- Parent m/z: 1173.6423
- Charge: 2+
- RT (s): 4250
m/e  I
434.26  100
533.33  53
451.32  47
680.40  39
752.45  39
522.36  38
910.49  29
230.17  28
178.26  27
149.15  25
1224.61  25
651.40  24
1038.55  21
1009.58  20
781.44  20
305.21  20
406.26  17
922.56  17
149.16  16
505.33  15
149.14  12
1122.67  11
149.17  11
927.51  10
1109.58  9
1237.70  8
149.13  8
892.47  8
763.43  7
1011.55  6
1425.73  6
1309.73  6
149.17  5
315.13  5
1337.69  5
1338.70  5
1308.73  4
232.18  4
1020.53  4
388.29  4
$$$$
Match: (tmtpro)-EVFTEQADLSGITEAK(tmtpro)
Estimated confidence: high, 99%
Not ruled out: none
Molecular formula: C91[13C]14H170N20[15N]4O35; Monoisotopic mass: 2345.2612 Da; Share of listed intensity explained: 78%; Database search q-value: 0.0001; Order not shown by the fragments: G11-I12
Peak identities:
* 434.26 = b1
* 533.33 = b2
* 451.32 = y1
* 680.40 = b3
* 752.45 = y4
* 522.36 = y2
* 910.49 = b5
* 1224.61 = b8
* 651.40 = y3
* 1038.55 = b6
* 1009.58 = y7
* 781.44 = b4
* 305.21 = tag ion
* 406.26 = a1
* 922.56 = y6
* 505.33 = a2
* 1122.67 = y8
* 1109.58 = b7
* 1237.70 = y9
* 892.47 = b5-H2O
* 763.43 = b4-H2O
* 1309.73 = y10+i
* 315.13 = int(QAD)
* 1337.69 = b9
* 1308.73 = y10
* 1020.53 = b6-H2O

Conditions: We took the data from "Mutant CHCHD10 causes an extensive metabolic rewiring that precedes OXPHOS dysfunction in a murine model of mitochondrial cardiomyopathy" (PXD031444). Sample organism: Mus musculus. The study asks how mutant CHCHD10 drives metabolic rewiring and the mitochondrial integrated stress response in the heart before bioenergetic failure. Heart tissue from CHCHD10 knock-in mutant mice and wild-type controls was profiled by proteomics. The sample: material: heart. The peptides result from digestion with trypsin. Setup: Orbitrap Fusion Lumos, HCD.